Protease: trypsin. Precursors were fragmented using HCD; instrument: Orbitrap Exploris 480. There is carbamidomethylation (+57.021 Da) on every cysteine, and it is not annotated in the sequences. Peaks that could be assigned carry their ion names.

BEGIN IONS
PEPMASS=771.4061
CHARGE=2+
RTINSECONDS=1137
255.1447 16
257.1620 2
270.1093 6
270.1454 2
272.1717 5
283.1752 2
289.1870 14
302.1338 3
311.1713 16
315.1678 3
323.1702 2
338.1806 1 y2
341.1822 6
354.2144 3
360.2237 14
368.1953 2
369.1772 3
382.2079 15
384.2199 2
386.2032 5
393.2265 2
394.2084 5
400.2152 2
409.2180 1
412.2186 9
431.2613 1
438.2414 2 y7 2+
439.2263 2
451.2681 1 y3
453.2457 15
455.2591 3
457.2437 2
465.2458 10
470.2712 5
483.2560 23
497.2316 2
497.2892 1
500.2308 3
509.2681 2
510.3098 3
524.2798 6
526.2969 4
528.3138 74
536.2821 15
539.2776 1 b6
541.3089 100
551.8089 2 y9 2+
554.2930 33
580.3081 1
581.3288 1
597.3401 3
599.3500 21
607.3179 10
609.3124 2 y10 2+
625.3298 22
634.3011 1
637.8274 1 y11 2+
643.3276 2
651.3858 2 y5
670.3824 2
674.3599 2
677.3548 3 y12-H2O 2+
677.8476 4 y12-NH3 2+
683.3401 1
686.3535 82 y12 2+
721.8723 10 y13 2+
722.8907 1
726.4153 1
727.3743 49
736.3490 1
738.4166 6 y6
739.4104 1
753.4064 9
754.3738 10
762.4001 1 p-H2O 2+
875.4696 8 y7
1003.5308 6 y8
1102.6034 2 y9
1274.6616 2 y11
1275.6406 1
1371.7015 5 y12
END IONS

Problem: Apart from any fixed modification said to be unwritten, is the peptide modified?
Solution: No.

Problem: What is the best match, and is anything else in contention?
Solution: VAPGDVQHSSLLYR
Confidence: confident
Lower-ranked matches: none

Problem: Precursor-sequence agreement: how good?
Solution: We calculate m/z 771.4072, so the error is -1.4 ppm.

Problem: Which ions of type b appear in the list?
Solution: b6.

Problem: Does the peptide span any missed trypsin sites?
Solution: None present.

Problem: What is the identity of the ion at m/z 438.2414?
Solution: m/z 438.2414, ion y7 2+, the last 7 residues (HSSLLYR), charge 2+.